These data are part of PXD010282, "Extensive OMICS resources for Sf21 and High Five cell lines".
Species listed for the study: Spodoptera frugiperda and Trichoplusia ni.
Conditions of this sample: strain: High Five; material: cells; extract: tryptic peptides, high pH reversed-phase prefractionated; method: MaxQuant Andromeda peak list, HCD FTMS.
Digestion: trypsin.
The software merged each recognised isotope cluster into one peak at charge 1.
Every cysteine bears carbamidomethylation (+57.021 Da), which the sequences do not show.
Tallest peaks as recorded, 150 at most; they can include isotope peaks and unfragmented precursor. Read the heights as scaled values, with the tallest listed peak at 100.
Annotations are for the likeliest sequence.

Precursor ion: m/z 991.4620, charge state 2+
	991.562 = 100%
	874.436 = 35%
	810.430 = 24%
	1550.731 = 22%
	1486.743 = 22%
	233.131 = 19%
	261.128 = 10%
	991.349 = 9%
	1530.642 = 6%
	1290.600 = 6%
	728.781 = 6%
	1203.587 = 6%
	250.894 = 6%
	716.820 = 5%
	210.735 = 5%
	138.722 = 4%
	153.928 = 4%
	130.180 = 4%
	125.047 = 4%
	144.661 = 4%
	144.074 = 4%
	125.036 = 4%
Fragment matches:
- 874.436: y8
- 1203.587: y11
- 1290.600: y12
- 1550.731: y14
- 261.128: b2
- 810.430: y8-64
- 1486.743: y14-64
- 233.131: a2
First choice: M(ox)LGNPYSSLEPGM(ox)GPLMR
Conf.: about even, 50%
Other candidates: M(ox)LGNPYSSLEPGMGPLM(ox)R (about even, 40%)
The peaks do not settle the modification site.